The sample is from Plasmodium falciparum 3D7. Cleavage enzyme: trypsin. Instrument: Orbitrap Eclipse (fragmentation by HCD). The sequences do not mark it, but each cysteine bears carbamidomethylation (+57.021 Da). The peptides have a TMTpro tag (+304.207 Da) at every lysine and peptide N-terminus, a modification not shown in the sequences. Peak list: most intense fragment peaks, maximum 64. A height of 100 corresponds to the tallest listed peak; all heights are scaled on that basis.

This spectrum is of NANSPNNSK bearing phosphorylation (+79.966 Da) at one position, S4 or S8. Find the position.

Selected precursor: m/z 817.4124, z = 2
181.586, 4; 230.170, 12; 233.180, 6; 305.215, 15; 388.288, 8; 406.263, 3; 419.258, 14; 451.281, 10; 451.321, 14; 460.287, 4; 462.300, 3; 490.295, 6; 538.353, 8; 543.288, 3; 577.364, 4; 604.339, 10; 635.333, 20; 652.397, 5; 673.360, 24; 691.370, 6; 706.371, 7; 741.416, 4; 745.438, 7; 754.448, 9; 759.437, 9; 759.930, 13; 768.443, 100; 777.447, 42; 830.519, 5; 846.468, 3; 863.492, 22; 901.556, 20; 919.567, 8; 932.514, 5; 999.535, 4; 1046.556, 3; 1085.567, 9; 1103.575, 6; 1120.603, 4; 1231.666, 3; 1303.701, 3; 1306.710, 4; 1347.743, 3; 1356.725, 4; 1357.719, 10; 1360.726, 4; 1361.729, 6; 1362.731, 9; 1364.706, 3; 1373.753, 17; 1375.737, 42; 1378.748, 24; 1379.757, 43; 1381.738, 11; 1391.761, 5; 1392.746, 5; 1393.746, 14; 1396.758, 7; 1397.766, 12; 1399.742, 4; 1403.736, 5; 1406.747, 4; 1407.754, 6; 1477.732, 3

The modification is placed on S4, which gives NANS[Phospho]PNNSK. On the basis of y2 at 538.353, y3 at 652.397 and y5 at 863.492, the site that fits is S4, not S8.

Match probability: 0.99
Fragment ions: 305.22 (tag ion), 419.26 (b1), 451.32 (y1), 462.30 (a2), 490.30 (b2), 538.35 (y2), 604.34 (b3), 652.40 (y3), 673.36 (b4-H3PO4), 846.47 (y5-NH3), 863.49 (y5), 932.51 (y6-H3PO4), 1046.56 (y7-H3PO4)